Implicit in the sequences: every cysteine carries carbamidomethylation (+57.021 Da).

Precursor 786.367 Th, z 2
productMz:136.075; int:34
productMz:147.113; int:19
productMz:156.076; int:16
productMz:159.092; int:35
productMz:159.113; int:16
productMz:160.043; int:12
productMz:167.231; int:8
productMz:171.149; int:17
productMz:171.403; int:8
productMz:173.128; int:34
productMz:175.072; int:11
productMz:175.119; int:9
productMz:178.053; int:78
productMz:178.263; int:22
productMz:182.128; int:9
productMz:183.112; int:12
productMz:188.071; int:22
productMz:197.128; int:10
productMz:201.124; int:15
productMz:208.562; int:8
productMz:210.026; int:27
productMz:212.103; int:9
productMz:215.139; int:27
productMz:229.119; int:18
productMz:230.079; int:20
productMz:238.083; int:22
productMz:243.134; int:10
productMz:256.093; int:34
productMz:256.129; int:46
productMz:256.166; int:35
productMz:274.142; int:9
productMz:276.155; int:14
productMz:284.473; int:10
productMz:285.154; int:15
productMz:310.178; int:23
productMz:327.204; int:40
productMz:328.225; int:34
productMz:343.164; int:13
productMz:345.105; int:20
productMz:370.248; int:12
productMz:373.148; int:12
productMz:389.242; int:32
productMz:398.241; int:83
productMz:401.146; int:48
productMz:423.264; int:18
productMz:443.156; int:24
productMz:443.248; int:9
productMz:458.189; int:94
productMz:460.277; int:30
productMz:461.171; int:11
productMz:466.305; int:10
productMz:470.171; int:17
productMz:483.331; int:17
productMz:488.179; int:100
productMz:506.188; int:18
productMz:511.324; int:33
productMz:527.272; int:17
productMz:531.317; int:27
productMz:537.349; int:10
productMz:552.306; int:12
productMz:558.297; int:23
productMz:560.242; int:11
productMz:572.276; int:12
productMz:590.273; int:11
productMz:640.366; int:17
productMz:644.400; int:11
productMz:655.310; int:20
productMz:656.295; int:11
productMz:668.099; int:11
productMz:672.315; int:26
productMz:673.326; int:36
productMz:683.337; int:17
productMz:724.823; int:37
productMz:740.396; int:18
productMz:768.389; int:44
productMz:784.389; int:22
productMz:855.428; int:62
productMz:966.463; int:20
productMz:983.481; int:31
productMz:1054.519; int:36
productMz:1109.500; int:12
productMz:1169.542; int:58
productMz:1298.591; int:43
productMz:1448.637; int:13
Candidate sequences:
#1 SSVEDAQATMELYK 99%
Formula: C66H106N16O26S
Theoretical neutral mass: 1570.7185 Da
Intensity explained: 22%
Cleavages seen: 12 of 13
Taxon: Mus musculus
Observed mass: 1570.719 Da
Peptide ends: one end was not made by the enzyme
Stretches of unproven order: none
Interpreted peaks: y1 at 147.113, y2 at 310.178, y3 at 423.264, y4 at 552.306, y5 at 683.337, y6 at 784.389, y7 at 855.428, y8 at 983.481, y9 at 1054.519, y10 at 1169.542, y11 at 1298.591, b2 at 175.072, b3 at 274.142, y8-NH3 at 966.463, b3-H2O at 256.129, immonium Y at 136.075

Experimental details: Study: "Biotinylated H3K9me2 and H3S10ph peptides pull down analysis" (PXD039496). organism=Mus musculus. Conditions of this sample: strain: EGFP-SSC cell line; material: spermatogonial stem cell lysate; treatment: H3K9me2 peptide bait; time: 48 h differentiation co-culture; extract: biotin-streptavidin peptide pull-down, on-bead digest. Enzymatic digestion was performed using trypsin. The peptides were measured on Orbitrap Fusion Lumos. The peak lists were processed by MaxQuant, which moves fragments of known charge to their 1+ m/z.